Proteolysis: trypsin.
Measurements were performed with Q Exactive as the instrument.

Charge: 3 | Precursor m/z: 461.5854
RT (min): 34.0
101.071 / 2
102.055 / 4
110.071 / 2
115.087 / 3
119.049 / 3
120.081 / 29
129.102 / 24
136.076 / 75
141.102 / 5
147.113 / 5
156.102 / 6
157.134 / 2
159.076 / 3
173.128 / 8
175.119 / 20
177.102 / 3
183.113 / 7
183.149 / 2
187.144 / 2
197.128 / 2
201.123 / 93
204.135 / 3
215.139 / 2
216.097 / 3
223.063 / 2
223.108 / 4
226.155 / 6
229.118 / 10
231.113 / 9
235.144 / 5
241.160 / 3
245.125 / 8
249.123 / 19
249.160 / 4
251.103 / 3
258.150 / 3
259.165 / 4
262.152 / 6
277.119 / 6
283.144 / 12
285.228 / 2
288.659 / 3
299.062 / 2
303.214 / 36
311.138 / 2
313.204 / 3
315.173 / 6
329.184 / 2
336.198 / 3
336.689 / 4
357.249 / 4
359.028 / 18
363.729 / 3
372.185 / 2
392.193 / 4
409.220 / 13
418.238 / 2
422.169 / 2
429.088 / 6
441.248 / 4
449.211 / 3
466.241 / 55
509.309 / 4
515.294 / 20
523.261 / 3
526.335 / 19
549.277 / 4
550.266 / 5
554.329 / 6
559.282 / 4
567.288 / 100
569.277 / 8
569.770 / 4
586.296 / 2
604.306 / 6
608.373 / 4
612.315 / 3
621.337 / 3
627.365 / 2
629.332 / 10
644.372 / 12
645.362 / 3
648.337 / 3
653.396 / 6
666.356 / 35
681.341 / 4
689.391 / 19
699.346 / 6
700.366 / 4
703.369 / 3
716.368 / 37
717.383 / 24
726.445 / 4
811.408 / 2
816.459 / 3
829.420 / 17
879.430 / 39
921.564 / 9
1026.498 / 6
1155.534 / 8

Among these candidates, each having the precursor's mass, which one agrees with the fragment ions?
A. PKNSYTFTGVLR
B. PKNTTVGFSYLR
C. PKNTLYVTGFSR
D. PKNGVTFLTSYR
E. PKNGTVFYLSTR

The answer is C.

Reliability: very strong, 99%
Fragment assignments: 567.288: y5+, 201.123: int VT, 136.076: Y immonium, 466.241: y4+, 666.356: y6+, 120.081: F immonium, 175.119: y1+, 526.335: a5+, 829.420: y7+, 409.220: y3+, 173.128: int VT-CO, 245.125: y2-NH3+, 183.113: int VT-H2O, 554.329: b5+, 226.155: b2+, 262.152: y2+, 550.266: y5-NH3+, 549.277: y5-H2O+, 441.248: b4+, 392.193: y3-NH3+, 700.366: b6-NH3+, 449.211: y4-NH3+, 216.097: int NT, 816.459: b7+, 159.076: int TG, 187.144: int TL-CO, 811.408: y7-H2O+, 215.139: int TL, 329.184: int NTL, 197.128: int TL-H2O
Probably mixed in: DIEFYSNPDKR, 3+, precursor 461.89. Ions: 229.118: b2+, 303.214: y2+, 418.238: y3+, 515.294: y4+, 629.332: y5+, 716.368: y6+, 879.430: y7+, 1026.498: y8+